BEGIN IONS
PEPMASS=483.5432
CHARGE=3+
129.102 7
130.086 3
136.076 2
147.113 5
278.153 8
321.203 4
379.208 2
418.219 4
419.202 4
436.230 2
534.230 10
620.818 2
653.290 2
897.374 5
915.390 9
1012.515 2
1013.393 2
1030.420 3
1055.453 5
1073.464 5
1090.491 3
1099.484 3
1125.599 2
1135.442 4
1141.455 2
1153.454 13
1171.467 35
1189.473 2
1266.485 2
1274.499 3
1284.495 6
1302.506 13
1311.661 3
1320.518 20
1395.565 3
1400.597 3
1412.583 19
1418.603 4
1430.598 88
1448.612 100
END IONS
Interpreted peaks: 129.102 y1-H2O+; 130.086 y1-NH3+; 147.113 y1+; 278.153 y2+; 419.202 b3+; 534.230 b4+; 897.374 y8-H2O+; 915.390 y8+; 1013.393 y9-NH3+; 1030.420 y9+; 1153.454 b10-H2O+; 1171.467 b10+; 1274.499 y11-H2O+; 1284.495 b11-H2O+; 1302.506 b11+; 1448.612 p+
Best candidate: RFDDAVVQSDMK and a calcium ion in place of two protons (+37.947 Da), position not fixed by the fragments
Match confidence: 40%
Competing matches: n/a

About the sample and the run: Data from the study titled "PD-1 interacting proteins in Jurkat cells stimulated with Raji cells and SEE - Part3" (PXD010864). Species: Homo sapiens. Enzymatic digestion was performed using trypsin. Analysis was carried out on Orbitrap Fusion Lumos. These are deconvoluted peaks, so an ion of higher charge, the precursor included, can appear at its 1+ m/z.